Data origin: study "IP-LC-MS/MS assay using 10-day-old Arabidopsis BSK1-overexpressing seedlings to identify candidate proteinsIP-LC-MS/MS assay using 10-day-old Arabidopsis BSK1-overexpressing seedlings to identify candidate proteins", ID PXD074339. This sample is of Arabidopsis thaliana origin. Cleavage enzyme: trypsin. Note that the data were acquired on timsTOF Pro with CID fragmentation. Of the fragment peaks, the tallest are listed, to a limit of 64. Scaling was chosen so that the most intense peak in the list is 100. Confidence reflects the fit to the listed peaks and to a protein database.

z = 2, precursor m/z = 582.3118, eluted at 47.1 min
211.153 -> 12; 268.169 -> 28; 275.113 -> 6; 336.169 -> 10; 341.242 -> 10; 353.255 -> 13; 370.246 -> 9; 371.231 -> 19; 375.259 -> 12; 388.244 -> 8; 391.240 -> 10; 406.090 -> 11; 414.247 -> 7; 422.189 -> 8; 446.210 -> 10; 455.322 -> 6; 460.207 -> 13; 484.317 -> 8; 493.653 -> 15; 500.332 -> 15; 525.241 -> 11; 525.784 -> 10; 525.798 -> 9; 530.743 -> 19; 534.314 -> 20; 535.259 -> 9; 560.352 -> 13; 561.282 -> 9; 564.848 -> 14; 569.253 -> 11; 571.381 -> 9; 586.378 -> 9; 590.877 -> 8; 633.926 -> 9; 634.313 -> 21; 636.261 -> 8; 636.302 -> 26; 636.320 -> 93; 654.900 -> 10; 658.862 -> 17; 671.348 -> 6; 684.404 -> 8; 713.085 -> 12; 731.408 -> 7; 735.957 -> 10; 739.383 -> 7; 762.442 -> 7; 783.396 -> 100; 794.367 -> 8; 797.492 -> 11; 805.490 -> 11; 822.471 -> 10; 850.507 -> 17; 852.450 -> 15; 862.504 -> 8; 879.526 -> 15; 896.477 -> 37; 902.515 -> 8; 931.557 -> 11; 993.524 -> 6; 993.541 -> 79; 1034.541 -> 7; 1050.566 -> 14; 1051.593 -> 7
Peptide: LGPLFTIC(+57.02)SR (0.99)
Modified residues: carbamidomethylation on C8
Theoretical neutral mass: 1162.6169 Da
Error: -6.7 ppm
Explained intensity: 31%
Backbone bonds with an ion: 7 of 9
Neutral mass: 1162.609 Da
Ions assigned: b3 (268.169), y3 (422.189), y9^2+ (525.784), y4 (535.259), y5 (636.320), y6 (783.396), y7 (896.477), y8 (993.524), y9 (1050.566)